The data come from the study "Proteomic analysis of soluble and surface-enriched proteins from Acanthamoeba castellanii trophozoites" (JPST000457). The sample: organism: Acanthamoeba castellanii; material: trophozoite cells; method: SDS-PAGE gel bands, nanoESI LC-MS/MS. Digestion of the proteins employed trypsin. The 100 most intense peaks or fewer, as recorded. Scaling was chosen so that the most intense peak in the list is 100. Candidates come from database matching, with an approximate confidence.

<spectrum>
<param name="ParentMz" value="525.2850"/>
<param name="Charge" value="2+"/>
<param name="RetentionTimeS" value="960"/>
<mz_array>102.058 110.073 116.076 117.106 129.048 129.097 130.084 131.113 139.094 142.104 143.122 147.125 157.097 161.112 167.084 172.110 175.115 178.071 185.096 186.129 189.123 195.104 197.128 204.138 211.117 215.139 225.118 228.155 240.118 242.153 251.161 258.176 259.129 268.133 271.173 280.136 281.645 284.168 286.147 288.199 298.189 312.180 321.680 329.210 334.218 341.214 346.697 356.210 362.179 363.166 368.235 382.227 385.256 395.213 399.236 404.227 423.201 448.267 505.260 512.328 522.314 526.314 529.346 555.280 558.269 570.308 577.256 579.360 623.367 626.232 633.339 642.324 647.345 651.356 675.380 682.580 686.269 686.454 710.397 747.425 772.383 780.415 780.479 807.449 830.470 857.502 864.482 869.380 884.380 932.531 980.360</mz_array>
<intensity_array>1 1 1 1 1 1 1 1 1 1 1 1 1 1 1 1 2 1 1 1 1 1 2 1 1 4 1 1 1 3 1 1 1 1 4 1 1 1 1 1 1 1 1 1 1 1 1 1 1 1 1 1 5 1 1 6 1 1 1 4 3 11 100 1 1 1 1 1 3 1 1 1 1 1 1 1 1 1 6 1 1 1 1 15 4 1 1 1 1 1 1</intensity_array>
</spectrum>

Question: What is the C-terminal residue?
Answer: That is arginine (R).

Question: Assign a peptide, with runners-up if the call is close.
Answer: ELPSTHPIR
How sure: 99%

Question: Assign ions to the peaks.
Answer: 807.449: y7 | 404.227: y7 2+ | 710.397: y6 | 385.256: y3 | 215.139: a2 | 271.173: y2-NH3 | 623.367: y5 | 522.314: y4 | 175.115: y1 | 633.339: PSTHPI internal | 368.235: y3-NH3 | 288.199: y2 | 225.118: b2-H2O | 423.201: PSTH internal | 312.180: y5 2+ | 110.073: imm(H) | 346.697: y6-H2O 2+ | 102.058: a1

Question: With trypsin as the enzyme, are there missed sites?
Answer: No.